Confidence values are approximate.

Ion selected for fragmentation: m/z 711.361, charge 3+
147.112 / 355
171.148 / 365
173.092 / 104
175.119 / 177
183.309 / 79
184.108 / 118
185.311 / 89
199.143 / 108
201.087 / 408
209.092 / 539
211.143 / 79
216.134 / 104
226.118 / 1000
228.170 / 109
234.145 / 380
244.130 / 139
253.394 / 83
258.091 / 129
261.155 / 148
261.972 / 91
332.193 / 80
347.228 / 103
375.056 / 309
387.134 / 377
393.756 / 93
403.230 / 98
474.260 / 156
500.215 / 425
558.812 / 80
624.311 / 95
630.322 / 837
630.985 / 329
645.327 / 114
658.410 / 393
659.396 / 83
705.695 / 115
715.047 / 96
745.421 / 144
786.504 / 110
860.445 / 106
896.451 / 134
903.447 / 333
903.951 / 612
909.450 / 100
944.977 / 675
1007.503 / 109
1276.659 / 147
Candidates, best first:
#1 DKPC(cam)EILC(cam)GSADKPITISK (confident, 99%)
Modified residues: carbamidomethylation on C4 and carbamidomethylation on C8; Chemical formula: C90H154N24O31S2; Intensity explained: 52%; Cleavages seen: 9 of 18; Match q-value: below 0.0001; Measured neutral mass: 2131.061 Da; Order taken from the database: D1-K2, C4-L7, G9-D12, P14-T16
Explained peaks:
- 147.112: y1
- 211.143: PI internal
- 216.134: a2
- 226.118: b2-H2O
- 234.145: y2
- 244.130: b2
- 258.091: PC(cam) internal
- 347.228: y3
- 387.134: PC(cam)E internal
- 393.756: y7(2+)
- 500.215: b8-NH3(2+)
- 558.812: y11(2+)
- 630.322: y12-NH3(2+)
- 658.410: y6
- 705.695: precursor-NH3(3+)
- 786.504: y7
- 896.451: y16(2+)
- 944.977: y17(2+)
- 1276.659: y12

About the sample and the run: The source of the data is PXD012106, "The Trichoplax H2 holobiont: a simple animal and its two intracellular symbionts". organism=Trichoplax sp. H2. Conditions of this sample: material: whole animals. Protease for the digest: trypsin. The peptide ions were fragmented by HCD; the mass spectrometer was Q Exactive.